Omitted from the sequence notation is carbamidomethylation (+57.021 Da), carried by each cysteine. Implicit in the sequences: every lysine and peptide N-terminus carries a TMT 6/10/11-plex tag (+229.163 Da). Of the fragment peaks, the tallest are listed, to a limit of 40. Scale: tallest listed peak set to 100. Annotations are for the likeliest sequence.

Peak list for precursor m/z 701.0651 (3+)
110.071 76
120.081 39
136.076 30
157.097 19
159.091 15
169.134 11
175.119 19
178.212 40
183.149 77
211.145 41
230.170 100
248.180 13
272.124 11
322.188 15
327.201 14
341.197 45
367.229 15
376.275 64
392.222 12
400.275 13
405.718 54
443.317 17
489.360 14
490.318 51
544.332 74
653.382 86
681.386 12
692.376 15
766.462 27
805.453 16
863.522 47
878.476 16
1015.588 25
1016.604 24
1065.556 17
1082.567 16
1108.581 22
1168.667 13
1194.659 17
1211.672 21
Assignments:
  110.07 imm. H
  120.08 imm. F
  136.08 imm. Y
  175.12 y1
  230.17 whole tag
  322.19 y2
  341.20 b4^2
  405.72 b5^2
  544.33 b3
  681.39 b4
  692.38 y6
  805.45 y7
  1015.59 y9
Peptide: SLNHEYLPILGLAEFR
Confidence in the match: fairly confident
Chemical formula: C95[13C]4H154N23[15N]O26
Mass error: +7.8 ppm
Share of listed intensity explained: 42%
Bonds covered: 8 of 15
Protein: Aspartate aminotransferase, cytoplasmic (Got1, P05201)
Position in protein: 66-81
Organism: Mus musculus
Observed mass: 2100.173 Da
Specificity: one end was not made by the enzyme
Residues whose order the peaks leave open: S1-N3, Y6-L7, P8-I9, G11-E14

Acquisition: The biological source of the sample is Mus musculus. Experimental condition: run type: fraction series; material: tibialis anterior muscle. Enzyme used for proteolysis: trypsin. Spectra from LTQ Orbitrap Elite, fragmentation method HCD.